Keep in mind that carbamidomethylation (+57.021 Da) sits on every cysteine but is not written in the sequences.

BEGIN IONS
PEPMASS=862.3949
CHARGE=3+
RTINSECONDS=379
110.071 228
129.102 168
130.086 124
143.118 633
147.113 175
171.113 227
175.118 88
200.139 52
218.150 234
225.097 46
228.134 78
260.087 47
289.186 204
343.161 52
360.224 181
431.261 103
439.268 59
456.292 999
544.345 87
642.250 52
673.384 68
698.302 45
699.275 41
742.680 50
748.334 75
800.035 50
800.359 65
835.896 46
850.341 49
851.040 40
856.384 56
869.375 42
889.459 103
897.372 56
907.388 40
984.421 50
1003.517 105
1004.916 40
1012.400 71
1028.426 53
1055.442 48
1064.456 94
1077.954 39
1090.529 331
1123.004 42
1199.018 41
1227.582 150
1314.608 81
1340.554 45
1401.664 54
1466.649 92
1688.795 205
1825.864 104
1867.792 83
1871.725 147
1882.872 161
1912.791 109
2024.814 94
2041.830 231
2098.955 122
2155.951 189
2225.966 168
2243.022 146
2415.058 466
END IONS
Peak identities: {"y1 +K": 147.113, "y2 +A": 218.150, "y3 +A": 289.186, "y4 +A": 360.224, "y5 +A": 431.261, "y6 +L": 544.345, "y7 +E": 673.384, "y9 +SE": 889.459, "y10 +N": 1003.517, "y11 +S": 1090.529, "y12 +H": 1227.582, "y13 +S": 1314.608, "y14 +S": 1401.664, "y17 +SSL": 1688.795, "y18 +H": 1825.864, "y19 +G": 1882.872, "y21 +SE": 2098.955, "y22 +G": 2155.951, "y23 +S": 2243.022, "y25 +GD": 2415.058, "b2 +GL": 171.113, "b3 +G": 228.134, "b4 +D": 343.161, "b10": 897.372, "b11 +S": 984.421, "b16++": 748.334, "b20": 1912.791, "b21 +E": 2041.830, "b22++ +L": 1077.954, "b23 +A": 2225.966, "y1-H2O": 129.102, "y1-NH3": 130.086, "y17-H2O++": 835.896, "y25-H2O++": 1199.018, "b15-H2O": 1340.554, "b21-NH3": 2024.814, "b21-H2O++": 1012.400, "a2": 143.118, "a3": 200.139, "a10": 869.375, "parent-H2O+++": 856.384, "int HS": 225.097, "int GDS": 260.087, "Imm-H": 110.071}
Candidate peptides:
1. GLGDSGSEGHSSLSSHSNSEELAAAAK (prob. 0.99)
Mods: none
Monoisotopic mass: 2584.1637 Da
Mass error: -0.3 ppm
Intensity explained: 74%
Bond coverage: 22 of 26
Stretches of unproven order: G1-L2, S7-E8, S12-L13, S19-E20

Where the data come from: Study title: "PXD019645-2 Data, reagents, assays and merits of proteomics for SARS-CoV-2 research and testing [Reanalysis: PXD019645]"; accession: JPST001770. Proteolysis was carried out with trypsin. Spectra from Orbitrap Fusion Lumos.